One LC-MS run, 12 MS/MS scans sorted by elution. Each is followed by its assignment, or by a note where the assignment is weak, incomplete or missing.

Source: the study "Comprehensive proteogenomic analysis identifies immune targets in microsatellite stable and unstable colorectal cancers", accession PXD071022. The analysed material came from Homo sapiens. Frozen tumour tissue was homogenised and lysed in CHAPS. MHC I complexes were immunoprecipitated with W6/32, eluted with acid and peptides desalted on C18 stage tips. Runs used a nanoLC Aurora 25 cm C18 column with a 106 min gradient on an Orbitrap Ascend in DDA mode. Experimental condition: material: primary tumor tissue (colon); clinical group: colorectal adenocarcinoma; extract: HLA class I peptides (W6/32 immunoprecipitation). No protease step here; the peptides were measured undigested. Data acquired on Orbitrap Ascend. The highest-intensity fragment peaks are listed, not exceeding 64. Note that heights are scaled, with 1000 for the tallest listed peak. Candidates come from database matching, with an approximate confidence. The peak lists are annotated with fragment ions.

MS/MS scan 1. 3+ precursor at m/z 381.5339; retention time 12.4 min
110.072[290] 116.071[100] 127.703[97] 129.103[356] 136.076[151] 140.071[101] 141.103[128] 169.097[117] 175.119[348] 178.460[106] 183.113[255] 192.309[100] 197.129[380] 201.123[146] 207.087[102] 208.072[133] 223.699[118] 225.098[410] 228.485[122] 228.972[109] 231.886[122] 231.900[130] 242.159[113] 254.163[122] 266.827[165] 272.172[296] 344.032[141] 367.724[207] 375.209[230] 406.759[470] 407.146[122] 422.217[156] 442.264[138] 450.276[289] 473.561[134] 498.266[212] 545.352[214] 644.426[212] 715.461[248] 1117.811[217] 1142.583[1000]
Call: no peptide assigned

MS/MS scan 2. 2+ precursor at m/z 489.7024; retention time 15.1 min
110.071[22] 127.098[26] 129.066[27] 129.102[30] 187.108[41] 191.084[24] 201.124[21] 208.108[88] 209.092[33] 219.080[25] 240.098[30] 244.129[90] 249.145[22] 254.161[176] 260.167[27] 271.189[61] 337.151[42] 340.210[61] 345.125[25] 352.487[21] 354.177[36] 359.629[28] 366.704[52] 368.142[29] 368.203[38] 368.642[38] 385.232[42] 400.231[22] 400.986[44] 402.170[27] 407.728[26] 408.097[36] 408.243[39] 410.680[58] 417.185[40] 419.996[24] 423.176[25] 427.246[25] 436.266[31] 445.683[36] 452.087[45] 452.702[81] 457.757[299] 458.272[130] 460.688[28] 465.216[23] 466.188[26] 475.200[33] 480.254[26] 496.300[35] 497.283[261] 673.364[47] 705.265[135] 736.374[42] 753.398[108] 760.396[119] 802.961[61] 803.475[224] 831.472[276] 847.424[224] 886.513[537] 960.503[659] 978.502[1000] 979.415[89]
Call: not identified

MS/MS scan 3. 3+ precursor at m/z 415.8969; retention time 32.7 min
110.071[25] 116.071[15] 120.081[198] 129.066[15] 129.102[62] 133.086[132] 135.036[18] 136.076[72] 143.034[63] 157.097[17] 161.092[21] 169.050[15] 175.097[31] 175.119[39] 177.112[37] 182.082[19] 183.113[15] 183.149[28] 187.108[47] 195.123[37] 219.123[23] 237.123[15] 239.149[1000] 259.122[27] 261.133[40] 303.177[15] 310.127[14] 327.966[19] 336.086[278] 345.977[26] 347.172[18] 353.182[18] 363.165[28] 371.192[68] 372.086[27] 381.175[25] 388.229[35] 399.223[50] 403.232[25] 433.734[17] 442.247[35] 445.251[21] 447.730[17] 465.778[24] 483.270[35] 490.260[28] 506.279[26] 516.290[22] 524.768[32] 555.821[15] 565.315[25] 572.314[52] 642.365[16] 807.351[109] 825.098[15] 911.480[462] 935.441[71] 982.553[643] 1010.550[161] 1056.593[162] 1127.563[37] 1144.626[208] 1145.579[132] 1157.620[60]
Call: not identified

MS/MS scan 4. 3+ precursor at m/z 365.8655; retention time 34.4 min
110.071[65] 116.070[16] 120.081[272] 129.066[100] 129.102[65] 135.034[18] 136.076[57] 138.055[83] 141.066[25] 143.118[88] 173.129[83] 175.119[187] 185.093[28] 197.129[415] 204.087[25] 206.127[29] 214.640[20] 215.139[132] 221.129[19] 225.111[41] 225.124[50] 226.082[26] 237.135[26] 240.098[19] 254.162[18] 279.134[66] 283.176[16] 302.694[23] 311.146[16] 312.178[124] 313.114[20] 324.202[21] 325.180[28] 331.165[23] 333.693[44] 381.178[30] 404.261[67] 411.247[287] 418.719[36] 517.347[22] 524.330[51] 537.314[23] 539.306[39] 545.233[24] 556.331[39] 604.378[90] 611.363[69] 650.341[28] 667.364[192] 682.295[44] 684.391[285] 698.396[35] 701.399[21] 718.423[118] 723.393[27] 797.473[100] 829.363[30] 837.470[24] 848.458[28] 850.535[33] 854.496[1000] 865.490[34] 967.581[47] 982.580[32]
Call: unassigned
Several fragments fit a peptide of similar m/z: ETFNSITKR, 3+, precursor 365.87. Ions: y1 175.12, y3 404.26, y4 517.35, y5 604.38, y6 718.42, y7 865.49

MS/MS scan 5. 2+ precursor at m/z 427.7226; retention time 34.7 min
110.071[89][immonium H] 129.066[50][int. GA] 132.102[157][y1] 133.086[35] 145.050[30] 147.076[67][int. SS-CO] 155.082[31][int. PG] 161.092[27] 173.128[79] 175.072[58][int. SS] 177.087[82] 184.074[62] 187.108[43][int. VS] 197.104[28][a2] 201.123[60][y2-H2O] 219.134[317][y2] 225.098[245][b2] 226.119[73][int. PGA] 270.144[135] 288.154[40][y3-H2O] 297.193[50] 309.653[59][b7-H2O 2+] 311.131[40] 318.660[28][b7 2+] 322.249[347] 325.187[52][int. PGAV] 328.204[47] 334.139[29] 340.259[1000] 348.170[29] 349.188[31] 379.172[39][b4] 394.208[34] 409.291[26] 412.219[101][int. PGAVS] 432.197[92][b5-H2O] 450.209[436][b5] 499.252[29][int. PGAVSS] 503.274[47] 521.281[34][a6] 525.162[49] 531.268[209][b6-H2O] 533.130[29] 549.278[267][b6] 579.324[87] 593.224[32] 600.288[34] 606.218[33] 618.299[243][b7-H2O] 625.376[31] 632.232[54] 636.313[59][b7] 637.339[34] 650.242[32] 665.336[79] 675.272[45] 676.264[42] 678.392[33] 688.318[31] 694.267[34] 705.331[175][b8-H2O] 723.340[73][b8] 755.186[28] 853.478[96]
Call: HSPGAVSSL (confidence 0.95)
Cleavages seen: 6 of 8

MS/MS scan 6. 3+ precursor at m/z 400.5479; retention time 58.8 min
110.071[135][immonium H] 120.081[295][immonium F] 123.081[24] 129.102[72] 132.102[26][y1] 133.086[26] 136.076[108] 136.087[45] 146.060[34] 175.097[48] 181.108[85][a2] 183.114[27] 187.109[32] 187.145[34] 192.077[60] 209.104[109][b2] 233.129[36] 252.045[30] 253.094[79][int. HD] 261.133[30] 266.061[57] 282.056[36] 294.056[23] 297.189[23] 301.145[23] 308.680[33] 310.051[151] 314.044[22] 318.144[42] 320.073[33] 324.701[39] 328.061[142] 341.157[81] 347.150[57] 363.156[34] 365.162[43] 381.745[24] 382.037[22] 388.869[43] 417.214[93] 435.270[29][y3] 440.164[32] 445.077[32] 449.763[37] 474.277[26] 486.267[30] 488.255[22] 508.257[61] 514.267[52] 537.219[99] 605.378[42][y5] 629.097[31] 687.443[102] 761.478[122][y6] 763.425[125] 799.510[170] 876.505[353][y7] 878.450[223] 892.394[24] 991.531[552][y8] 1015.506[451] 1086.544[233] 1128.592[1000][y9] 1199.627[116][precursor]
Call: AHDDRGIRFL (confidence 0.98)
Cleavages seen: 7 of 9

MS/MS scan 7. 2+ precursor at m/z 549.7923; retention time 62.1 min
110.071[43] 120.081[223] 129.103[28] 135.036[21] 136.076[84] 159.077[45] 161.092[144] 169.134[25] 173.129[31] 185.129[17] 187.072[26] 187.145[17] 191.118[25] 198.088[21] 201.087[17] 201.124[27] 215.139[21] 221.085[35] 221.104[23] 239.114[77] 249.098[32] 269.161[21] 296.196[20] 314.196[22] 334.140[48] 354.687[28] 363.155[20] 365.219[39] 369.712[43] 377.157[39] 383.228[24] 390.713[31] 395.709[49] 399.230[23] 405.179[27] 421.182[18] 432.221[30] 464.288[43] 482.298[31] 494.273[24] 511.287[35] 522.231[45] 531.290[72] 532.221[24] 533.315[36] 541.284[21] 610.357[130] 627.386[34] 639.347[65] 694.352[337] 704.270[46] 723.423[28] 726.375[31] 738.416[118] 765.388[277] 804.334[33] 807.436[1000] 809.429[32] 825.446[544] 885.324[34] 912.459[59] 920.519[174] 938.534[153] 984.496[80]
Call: unidentified
Several fragments fit a peptide of similar m/z: DAFAYVQER, 2+, precursor 549.77. Ions: b2 187.07, b3 334.14, b4 405.18, y3 432.22, y4 531.29, y5 694.35, y6 765.39, y7 912.46

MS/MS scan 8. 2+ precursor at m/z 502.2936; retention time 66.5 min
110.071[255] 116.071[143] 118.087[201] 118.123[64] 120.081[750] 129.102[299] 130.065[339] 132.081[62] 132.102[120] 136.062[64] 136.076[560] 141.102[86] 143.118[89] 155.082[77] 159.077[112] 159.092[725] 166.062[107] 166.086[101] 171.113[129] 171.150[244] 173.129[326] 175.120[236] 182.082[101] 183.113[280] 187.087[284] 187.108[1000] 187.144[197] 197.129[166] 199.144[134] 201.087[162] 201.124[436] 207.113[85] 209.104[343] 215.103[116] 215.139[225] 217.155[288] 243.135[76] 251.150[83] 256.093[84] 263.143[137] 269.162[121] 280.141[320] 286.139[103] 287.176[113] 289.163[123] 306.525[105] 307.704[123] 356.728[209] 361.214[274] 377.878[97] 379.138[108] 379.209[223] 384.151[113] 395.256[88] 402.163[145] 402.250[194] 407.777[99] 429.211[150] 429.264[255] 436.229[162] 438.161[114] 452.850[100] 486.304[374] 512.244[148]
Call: unidentified

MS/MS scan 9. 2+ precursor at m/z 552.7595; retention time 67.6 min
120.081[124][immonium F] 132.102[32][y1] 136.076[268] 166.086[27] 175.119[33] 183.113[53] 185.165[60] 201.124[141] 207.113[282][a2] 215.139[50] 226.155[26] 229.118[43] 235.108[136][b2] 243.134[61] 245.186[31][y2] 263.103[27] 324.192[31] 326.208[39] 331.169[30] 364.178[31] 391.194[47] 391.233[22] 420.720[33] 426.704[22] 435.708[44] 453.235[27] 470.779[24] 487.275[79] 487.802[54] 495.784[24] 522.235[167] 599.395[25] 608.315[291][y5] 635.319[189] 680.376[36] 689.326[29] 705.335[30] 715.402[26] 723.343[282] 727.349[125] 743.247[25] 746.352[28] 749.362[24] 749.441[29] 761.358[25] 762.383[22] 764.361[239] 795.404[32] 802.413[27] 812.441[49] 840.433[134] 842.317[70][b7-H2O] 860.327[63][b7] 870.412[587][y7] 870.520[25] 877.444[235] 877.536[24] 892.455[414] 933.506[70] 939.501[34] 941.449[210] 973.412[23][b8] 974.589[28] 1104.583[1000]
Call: FSDFLM[Oxidation]CLL (confidence 0.40)
Another precursor seems to contribute: EVIEIMTDR, 2+, precursor 553.28. Ions: y1 175.12, b2 229.12, y3 391.19, y4 522.24, y5 635.32, y6 764.36, y7 877.44

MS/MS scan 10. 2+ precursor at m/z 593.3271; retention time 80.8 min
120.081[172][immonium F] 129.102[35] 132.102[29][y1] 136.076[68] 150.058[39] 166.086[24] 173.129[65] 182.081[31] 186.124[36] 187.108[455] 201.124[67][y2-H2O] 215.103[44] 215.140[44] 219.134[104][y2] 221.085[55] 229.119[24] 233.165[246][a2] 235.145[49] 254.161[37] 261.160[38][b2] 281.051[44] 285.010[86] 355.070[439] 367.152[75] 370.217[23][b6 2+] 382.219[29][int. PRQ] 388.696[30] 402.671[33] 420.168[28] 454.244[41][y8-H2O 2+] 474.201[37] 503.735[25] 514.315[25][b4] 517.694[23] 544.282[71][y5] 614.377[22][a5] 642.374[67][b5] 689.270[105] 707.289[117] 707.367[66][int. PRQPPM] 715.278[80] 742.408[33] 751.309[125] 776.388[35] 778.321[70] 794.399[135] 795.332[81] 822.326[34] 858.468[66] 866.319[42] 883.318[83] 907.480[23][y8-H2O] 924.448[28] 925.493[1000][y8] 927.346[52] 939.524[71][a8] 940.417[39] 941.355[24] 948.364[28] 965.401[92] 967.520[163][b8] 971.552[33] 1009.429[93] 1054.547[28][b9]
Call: FLPRQPPMSL (confidence 0.95)
Cleavages seen: 6 of 9

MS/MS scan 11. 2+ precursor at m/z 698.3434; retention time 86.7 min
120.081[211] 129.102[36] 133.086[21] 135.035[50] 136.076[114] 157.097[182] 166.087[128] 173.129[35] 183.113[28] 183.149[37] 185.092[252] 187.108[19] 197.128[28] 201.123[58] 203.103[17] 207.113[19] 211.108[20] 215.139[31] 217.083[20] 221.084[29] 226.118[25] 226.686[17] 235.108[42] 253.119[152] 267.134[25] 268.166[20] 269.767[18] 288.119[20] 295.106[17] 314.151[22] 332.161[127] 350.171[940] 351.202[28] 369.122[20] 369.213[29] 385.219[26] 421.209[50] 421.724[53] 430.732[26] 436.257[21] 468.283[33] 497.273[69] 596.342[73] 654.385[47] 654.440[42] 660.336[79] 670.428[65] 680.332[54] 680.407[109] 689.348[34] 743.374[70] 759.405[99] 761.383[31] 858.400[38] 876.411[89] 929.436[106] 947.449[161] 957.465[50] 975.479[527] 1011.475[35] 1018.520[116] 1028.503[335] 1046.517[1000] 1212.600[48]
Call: unidentified

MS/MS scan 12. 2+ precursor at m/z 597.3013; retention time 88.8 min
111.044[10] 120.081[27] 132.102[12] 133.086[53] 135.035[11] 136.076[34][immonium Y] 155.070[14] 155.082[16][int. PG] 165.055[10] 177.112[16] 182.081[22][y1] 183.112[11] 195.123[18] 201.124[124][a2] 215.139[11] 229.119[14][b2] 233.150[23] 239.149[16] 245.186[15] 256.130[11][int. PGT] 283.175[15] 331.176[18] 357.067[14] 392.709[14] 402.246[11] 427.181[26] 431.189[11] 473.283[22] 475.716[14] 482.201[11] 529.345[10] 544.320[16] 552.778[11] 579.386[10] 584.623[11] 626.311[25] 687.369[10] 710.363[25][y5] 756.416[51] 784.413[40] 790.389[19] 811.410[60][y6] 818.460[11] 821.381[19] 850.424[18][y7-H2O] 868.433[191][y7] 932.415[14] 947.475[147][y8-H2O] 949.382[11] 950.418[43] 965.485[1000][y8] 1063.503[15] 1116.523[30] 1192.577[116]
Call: DIPGTVRSWY (confidence 0.95)
Cleavages seen: 5 of 9